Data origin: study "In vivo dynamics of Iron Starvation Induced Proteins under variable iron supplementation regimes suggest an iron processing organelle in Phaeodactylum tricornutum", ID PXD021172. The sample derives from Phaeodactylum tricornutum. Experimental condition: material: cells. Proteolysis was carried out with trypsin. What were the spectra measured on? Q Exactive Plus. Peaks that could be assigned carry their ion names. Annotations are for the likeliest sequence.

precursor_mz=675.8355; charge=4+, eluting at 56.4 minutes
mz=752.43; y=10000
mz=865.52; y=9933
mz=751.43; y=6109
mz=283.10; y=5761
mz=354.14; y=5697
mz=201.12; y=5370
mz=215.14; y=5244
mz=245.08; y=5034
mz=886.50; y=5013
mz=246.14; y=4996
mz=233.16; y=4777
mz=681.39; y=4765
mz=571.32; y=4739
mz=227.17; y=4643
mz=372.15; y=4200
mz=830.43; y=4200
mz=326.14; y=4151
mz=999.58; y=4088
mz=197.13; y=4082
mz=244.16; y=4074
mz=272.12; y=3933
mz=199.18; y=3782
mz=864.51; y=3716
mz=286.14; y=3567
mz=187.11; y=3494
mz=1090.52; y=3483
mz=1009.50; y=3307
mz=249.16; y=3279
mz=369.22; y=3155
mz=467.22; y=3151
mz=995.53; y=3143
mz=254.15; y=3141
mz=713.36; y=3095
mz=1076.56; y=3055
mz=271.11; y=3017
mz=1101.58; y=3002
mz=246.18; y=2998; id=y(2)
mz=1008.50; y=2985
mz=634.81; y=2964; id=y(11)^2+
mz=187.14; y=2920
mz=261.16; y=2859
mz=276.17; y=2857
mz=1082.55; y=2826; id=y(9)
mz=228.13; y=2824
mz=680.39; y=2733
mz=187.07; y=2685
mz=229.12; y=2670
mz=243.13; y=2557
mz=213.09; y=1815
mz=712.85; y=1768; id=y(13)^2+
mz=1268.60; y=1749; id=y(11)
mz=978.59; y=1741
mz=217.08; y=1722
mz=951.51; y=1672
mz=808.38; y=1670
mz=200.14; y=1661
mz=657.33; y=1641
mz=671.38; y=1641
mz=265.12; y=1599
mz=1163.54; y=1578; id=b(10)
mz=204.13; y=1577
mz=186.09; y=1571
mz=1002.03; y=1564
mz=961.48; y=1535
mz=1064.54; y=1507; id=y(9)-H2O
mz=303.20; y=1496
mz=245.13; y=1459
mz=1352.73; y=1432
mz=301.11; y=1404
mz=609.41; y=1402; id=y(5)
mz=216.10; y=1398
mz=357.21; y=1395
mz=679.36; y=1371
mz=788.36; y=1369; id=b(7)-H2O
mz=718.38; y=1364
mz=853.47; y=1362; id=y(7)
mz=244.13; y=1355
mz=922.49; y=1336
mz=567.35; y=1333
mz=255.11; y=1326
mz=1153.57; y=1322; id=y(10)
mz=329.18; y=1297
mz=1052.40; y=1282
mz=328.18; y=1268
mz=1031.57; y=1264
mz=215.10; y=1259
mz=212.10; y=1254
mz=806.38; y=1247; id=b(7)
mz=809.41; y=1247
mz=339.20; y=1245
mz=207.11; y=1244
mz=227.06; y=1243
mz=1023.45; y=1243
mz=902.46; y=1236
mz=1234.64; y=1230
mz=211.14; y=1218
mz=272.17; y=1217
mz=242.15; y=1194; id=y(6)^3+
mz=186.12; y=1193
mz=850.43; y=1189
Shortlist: {"WKGEFGTIDEIGVDADNEDHILVK": 0.90}
Elemental formula: C120H182N30O41; Calculated mass: 2699.3079 Da; Share of listed intensity explained: 9%; Bond coverage: 10 of 23; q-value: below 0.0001; Protein match: GDP-mannose 4,6-dehydratase (PTTT1_LOCUS26943, A0A8J9T515); Protein positions: 248-271; Taxon: Phaeodactylum tricornutum; Precursor neutral mass: 2699.313 Da; Order not fixed by the main ion series: W1-T7, I8-E10, G12-V13, D16-N17, H20-L22, V23-K24